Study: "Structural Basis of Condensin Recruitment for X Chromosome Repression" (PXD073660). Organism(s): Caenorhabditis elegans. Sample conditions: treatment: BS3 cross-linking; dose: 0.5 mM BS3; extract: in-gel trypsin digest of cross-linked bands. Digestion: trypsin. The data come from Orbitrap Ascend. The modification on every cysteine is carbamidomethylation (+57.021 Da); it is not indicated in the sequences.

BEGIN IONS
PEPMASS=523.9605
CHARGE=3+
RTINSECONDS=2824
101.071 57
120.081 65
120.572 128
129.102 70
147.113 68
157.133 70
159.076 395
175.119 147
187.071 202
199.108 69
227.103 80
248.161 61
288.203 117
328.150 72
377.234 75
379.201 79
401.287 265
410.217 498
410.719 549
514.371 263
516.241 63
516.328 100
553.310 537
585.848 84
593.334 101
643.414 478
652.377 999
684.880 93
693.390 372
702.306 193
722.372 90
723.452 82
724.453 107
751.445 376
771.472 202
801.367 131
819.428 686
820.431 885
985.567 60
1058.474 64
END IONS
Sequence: IRPADVVPETIMTK, probability 0.99
Modifications: none | Molecular formula: C69H120N18O21S | Calculated mass: 1568.8596 Da | Error: +0.0 ppm | Share of listed intensity explained: 51% | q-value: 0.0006 | Protein: Condensin complex subunit dpy-26 (dpy-26, G5EGE9) | Measured neutral mass: 1568.860 Da | Order not fixed by the main ion series: I1-D5, T10-I11
Annotation: y(1) at 147.113; y(2) at 248.161; y(3) at 379.201; y(5) at 593.334; y(6) at 722.372; y(7) at 819.428; y(7)²⁺ at 410.217; b(5) at 553.310; b(6) at 652.377; b(7) at 751.445; y(1)-H2O at 129.102; b(3)-H2O²⁺ at 175.119; a(7) at 723.452; internal AD-CO at 159.076; internal AD at 187.071; internal PE-CO at 199.108; internal PE at 227.103; internal PET at 328.150